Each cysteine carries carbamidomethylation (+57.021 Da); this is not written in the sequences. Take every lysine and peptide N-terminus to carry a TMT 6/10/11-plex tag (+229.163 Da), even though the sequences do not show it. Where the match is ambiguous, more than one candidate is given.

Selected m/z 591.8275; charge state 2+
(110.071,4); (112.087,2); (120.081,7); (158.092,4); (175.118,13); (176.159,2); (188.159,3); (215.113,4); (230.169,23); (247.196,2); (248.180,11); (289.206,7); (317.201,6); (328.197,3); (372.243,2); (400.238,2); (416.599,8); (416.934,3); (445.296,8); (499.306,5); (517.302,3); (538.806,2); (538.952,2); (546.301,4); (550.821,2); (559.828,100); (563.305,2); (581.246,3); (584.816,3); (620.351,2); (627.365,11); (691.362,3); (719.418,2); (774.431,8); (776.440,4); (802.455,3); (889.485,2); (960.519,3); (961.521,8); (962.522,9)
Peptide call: SM[Oxidation]VQFIGR
How sure: firm, 99%
Modifications: oxidation on M2
Molecular formula: C49[13C]4H88N13[15N]O14S
Calculated mass: 1181.6430 Da
Bond coverage: 5 of 7
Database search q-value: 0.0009
Protein: Mitochondrial carrier homolog 2 (Mtch2, Q791V5)
Location: 148-155
Residues whose order the peaks leave open: F5-G7
Annotated peaks:
(110.071,4) ?; (112.087,2) R-NH3 immonium; (120.081,7) F immonium; (158.092,4) y1-NH3; (175.118,13) y1; (176.159,2) ?; (188.159,3) ?; (215.113,4) y2-NH3; (230.169,23) intact tag; (247.196,2) ?; (248.180,11) ?; (289.206,7) a1; (317.201,6) b1; (328.197,3) y3-NH3; (372.243,2) ?; (400.238,2) b2-CH4SO; (416.599,8) ?; (416.934,3) ?; (445.296,8) ?; (499.306,5) b3-CH4SO; (517.302,3) ?; (538.806,2) ?; (538.952,2) ?; (546.301,4) ?; (550.821,2) ?; (559.828,100) p-CH4SO²⁺; (563.305,2) b3; (581.246,3) ?; (584.816,3) ?; (620.351,2) y5; (627.365,11) b4-CH4SO; (691.362,3) b4; (719.418,2) y6; (774.431,8) b5-CH4SO; (776.440,4) ?; (802.455,3) y7-CH4SO; (889.485,2) ?; (960.519,3) ?; (961.521,8) ?; (962.522,9) ?

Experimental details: The origin of the sample is Mus musculus. Sample conditions: material: CD4+ T cell blasts; extract: streptavidin affinity purification; mixed: p110δ-AviTag vs control pull-down, unstimulated vs TCR-stimulated. Proteins were cut into peptides with trypsin. Instrument: Q Exactive Plus (fragmentation by HCD).